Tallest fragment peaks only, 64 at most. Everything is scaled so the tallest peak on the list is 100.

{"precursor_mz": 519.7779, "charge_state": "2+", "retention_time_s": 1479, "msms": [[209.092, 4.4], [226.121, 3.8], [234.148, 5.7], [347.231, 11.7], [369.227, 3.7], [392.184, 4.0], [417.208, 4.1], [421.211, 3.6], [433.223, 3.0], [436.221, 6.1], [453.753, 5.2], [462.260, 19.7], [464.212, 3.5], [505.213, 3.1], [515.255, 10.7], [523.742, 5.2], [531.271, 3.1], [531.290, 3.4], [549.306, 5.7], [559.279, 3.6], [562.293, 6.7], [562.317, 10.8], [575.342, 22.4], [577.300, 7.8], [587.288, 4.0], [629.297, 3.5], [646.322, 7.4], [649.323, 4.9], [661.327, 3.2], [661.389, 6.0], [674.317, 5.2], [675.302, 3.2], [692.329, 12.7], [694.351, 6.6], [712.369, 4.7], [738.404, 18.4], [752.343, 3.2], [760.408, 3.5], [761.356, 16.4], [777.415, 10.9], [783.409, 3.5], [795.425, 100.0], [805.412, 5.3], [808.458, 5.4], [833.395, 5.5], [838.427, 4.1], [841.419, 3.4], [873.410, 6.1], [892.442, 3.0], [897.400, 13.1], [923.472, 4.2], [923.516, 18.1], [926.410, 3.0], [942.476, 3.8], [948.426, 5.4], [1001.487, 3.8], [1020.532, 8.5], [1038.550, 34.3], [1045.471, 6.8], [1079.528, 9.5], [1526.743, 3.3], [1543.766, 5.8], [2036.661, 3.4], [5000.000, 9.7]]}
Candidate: DKGYIDLSK, 0.99
PTMs: none | Cleavages seen: 8 of 8
Assignments:
ion	m/z
b2-H2O	226.121
y2	234.148
y3	347.231
internal YID	392.184
a4	436.221
y8-NH3++	453.753
y4	462.260
b4	464.212
a5	549.306
y5	575.342
b5	577.300
b6-H2O	674.317
b6-NH3	675.302
b6	692.329
y6	738.404
y7-H2O	777.415
y7	795.425
b7	805.412
b8	892.442
y8	923.516
prec	1038.550

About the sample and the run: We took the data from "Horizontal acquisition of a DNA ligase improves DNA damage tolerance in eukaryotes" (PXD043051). Derived from Adineta vaga. Conditions of this sample: material: whole animal soluble protein extract. enzyme=trypsin. Acquisition was done on timsTOF Pro.